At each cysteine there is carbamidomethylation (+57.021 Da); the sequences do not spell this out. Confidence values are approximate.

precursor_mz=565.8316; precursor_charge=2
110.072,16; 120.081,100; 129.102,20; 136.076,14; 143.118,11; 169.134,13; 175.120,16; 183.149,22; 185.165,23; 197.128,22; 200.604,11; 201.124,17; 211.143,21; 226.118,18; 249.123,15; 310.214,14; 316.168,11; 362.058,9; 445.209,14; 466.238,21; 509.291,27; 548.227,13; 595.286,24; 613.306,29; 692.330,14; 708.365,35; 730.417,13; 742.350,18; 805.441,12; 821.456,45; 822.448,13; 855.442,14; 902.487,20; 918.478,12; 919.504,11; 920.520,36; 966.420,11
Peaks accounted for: 120.081 imm(F), 169.134 int. PV-28, 175.120 y1, 183.149 a2, 197.128 int. PV, 211.143 b2, 310.214 b3, 466.238 y4, 509.291 y9^2, 595.286 y5, 708.365 y6, 821.456 y7, 920.520 y8
Potential peptides:
1. LPVLLEGSFR: 0.99
Mods: none
Molecular formula: C53H87N13O14
Monoisotopic mass: 1129.6495 Da
Explained intensity: 53%
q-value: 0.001
Organism: Rattus norvegicus

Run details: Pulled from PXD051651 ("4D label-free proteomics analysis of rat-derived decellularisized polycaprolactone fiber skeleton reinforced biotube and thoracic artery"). organism=Rattus norvegicus. The study profiles the proteins in two decellularized rat-derived scaffolds to judge their capacity to induce vascular regeneration as vascular grafts. It compares a decellularized polycaprolactone fiber skeleton reinforced biotube with decellularized thoracic artery using label-free proteomics. Proteins were digested with trypsin. Instrument and fragmentation method: Orbitrap Fusion, HCD.